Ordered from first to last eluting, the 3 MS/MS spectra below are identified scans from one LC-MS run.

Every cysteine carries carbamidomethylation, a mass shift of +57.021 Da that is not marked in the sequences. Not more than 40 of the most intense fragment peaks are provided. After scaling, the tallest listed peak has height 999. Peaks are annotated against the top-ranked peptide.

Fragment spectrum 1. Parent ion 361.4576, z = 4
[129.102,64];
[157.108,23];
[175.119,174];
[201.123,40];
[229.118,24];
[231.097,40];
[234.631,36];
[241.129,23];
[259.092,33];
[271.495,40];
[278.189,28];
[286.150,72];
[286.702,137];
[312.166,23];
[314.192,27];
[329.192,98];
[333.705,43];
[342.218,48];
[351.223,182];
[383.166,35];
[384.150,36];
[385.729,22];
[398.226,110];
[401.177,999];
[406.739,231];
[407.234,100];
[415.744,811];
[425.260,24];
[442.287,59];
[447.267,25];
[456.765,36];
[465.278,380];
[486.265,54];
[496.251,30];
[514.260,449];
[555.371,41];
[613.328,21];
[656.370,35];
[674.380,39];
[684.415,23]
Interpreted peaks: 175.12 (y1 +R); 286.70 (y4++ +IKR); 351.22 (y5++ +E); 415.74 (y6++ +E); 465.28 (y7++ +V); 286.15 (b2 +RE); 401.18 (b3 +D); 514.26 (b4 +L); 613.33 (b5 +V); 157.11 (y1-H2O); 314.19 (y2-NH3); 442.29 (y3-NH3); 555.37 (y4-NH3); 278.19 (y4-NH3++); 684.42 (y5-NH3); 342.22 (y5-H2O++); 406.74 (y6-H2O++); 407.23 (y6-NH3++); 456.77 (y7-NH3++); 383.17 (b3-H2O); 384.15 (b3-NH3); 496.25 (b4-H2O); 486.27 (a4); 201.12 (int DL-CO); 229.12 (int DL); 231.10 (int EE-CO); 259.09 (int EE)
Top candidate: REDLVEEIKRR
Assignment confidence: secure
PTMs: none | Error: +0.8 ppm | Backbone bonds with an ion: 7 of 10 | Order not fixed by the main ion series: R1-E2, I8-R10

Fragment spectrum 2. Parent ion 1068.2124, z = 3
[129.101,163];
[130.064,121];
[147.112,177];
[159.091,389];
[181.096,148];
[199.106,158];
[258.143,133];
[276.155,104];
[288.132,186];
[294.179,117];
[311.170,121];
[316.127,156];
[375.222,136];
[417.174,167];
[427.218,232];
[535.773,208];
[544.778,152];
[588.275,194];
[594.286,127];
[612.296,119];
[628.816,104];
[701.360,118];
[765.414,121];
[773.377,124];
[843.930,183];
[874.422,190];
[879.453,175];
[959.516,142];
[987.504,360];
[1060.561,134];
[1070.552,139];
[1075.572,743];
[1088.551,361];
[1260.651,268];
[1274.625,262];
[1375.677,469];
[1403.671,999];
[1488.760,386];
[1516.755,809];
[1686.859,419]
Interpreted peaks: 147.11 (y1 +K); 276.16 (y2 +E); 375.22 (y3 +V); 765.41 (y6 +NYI); 879.45 (y7 +N); 1075.57 (y9 +PV); 1260.65 (y12 +GGA); 1375.68 (y13 +D); 1488.76 (y14 +I); 1686.86 (y16 +PT); 843.93 (y16++); 773.38 (b7); 874.42 (b8 +T); 987.50 (b9 +I); 1088.55 (b10 +T); 544.78 (b10++); 1274.63 (b11 +W); 1403.67 (b12 +E); 1516.76 (b13 +I); 129.10 (y1-H2O); 258.14 (y2-H2O); 535.77 (b10-H2O++); 628.82 (b11-H2O++); 959.52 (a9); 1060.56 (a10); 181.10 (int PT-H2O); 199.11 (int PT); 288.13 (int TW); 311.17 (int PVN); 316.13 (int WE); 417.17 (int TWE); 427.22 (int PTID); 588.28 (int PVNNY); 701.36 (int PVNNYI); 159.09 (immonium W)
Top candidate: EVSRDSVTITWEIPTIDGGAPVNNYIVEK
Assignment confidence: secure
PTMs: none | Error: -1.2 ppm | Backbone bonds with an ion: 16 of 28 | Order not fixed by the main ion series: E1-V7, P14-T15, G18-A20, P21-V22, N24-I26

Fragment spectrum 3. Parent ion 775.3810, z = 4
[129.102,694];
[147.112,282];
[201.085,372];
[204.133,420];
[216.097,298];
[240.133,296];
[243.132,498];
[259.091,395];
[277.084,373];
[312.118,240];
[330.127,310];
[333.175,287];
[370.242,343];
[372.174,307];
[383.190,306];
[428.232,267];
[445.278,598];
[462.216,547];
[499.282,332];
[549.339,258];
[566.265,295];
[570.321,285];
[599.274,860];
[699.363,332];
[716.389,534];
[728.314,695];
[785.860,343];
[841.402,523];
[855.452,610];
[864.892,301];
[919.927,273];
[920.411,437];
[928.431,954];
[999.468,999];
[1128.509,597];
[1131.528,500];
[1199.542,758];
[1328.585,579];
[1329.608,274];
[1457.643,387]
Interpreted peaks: 147.11 (y1 +K); 204.13 (y2 +G); 333.18 (y3 +E); 462.22 (y4 +E); 599.27 (y5 +H); 728.31 (y6 +E); 841.40 (y7 +L); 928.43 (y8 +S); 999.47 (y9 +A); 1128.51 (y10 +E); 1199.54 (y11 +A); 1328.59 (y12 +E); 785.86 (y14++ +LE); 864.89 (y16++ +SA); 370.24 (b3 +KQL); 499.28 (b4 +E); 570.32 (b5 +A); 699.36 (b6 +E); 129.10 (y1-H2O); 920.41 (y17-NH3++); 240.13 (b2-NH3); 201.09 (int EA); 216.10 (int QS); 243.13 (int LE); 259.09 (int EE); 312.12 (int EAE-H2O); 330.13 (int EAE); 372.17 (int LEE)
Top candidate: KQLEAEK[+42.0106]MELQSALEEAEASLEHEEGK
Assignment confidence: probable
PTMs: acetylation on K7 | Error: +6.0 ppm | Backbone bonds with an ion: 18 of 26 | Order not fixed by the main ion series: K1-L3, K7-Q11, S12-A13, L14-E15

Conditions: Source species: Homo sapiens. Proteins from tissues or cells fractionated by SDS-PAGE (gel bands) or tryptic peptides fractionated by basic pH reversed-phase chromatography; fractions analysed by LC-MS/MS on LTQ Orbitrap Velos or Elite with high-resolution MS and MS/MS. Recorded for this sample: clinical group: histologically normal; time: fetal; material: heart; extract: basic reversed-phase peptide fractionation; method: basic reversed-phase fractionation, LTQ Orbitrap Elite; fraction: 12. Peptides were produced with trypsin as the protease. Fragmentation was done with HCD.